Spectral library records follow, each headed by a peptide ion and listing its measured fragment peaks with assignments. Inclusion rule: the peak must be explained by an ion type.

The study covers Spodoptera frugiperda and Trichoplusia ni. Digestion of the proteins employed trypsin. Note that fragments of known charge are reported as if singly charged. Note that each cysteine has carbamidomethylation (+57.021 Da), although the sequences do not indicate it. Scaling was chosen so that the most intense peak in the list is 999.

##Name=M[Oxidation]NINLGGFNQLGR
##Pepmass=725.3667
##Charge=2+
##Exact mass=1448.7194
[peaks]
112.09 49 [imm(R-NH3)]
120.08 446 [imm(F)]
158.09 84 [y1-NH3]
175.12 374 [y1]
198.09 162 [b2-CH4SO]
228.13 127 [LGG internal]
232.14 171 [y2]
262.09 628 [b2]
311.17 196 [b3-CH4SO]
345.22 81 [y3]
347.17 76 [a3]
358.14 49 [b3-NH3]
375.17 475 [b3]
472.19 90 [b4-NH3]
489.21 89 [b4]
587.33 85 [y5]
602.30 79 [b5]
734.40 57 [y6]
791.42 212 [y7]
831.41 64 [y8-NH3]
848.44 999 [y8]
961.52 459 [y9]
1058.54 157 [y10-NH3]
1075.57 948 [y10]
1188.65 182 [y11]
Est. probability: 0.99

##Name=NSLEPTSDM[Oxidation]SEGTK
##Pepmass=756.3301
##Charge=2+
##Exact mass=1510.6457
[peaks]
129.10 84 [y1-H2O]
130.09 52 [y1-NH3]
147.11 76 [y1]
171.11 52 [PT-CO internal]
173.13 103 [SL-CO internal]
174.09 250 [a2]
181.10 26 [PT-H2O internal]
183.11 21 [SL-H2O internal]
184.07 91 [b2-H2O]
185.06 20 [b2-NH3]
199.11 55 [PT internal]
201.12 105 [SL internal]
202.08 550 [b2]
215.14 59 [LE-CO internal]
243.13 163 [LE internal]
248.16 18 [y2]
287.17 119 [a3]
297.16 305 [b3-H2O]
298.14 145 [b3-NH3]
305.18 107 [y3]
315.17 690 [b3]
328.15 23 [EPT internal]
330.17 52 [SLE internal]
401.17 58 [PTSD internal]
416.21 40 [y4-H2O]
426.20 47 [b4-H2O]
427.18 40 [b4-NH3]
434.22 48 [y4]
444.21 87 [b4]
521.26 103 [y5]
604.29 126 [y6-CH4SO]
668.29 108 [y6]
719.32 54 [y7-CH4SO]
783.32 60 [y7]
806.35 119 [y8-CH4SO]
870.35 160 [y8]
907.40 63 [y9-CH4SO]
971.40 95 [y9]
1004.45 909 [y10-CH4SO]
1050.44 93 [y10-H2O]
1068.45 999 [y10]
1133.49 131 [y11-CH4SO]
1179.48 74 [y11-H2O]
1197.49 90 [y11]
1246.58 31 [y12-CH4SO]
Est. probability: 0.99

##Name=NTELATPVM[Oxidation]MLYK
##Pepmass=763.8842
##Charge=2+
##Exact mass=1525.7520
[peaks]
129.10 534 [y1-H2O]
130.09 233 [y1-NH3]
136.08 423 [imm(Y)]
147.11 477 [y1]
188.10 266 [a2]
198.09 316 [b2-H2O]
199.07 213 [b2-NH3]
216.10 999 [b2]
310.17 148 [y2]
327.13 281 [b3-H2O]
345.14 346 [b3]
458.23 98 [b4]
475.20 125 [PVM[Oxidation]M internal]
554.30 113 [y4]
588.29 89 [PVM[Oxidation]ML internal]
637.33 103 [y5-CH4SO]
701.33 103 [y5]
833.46 388 [y7-CH4SO]
897.46 206 [y7]
934.50 208 [y8-CH4SO]
1005.54 180 [y9-CH4SO]
1069.54 147 [y9]
1118.63 79 [y10-CH4SO]
Est. probability: 0.85
Other contenders: NTELATPVMM[Oxidation]LYK | 0.15

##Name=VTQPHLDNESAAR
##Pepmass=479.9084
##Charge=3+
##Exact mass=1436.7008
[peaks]
110.07 975 [imm(H)]
158.09 94 [y1-NH3]
173.13 434 [a2]
175.12 487 [y1]
183.11 124 [b2-H2O]
201.12 192 [b2]
212.10 76 [SAA-H2O internal]
230.11 221 [SAA internal]
246.16 79 [y2]
317.19 97 [y3]
404.23 312 [y4]
463.23 105 [PHLD internal]
497.74 65 [y9-H2O++]
498.24 73 [y9-NH3++]
533.27 104 [y5]
619.30 78 [y11++]
647.31 397 [y6]
762.34 555 [y7]
773.40 67 [b7-H2O]
875.42 783 [y8]
1012.48 999 [y9]
1091.52 134 [y10-H2O]
1109.53 902 [y10]
Est. probability: 0.99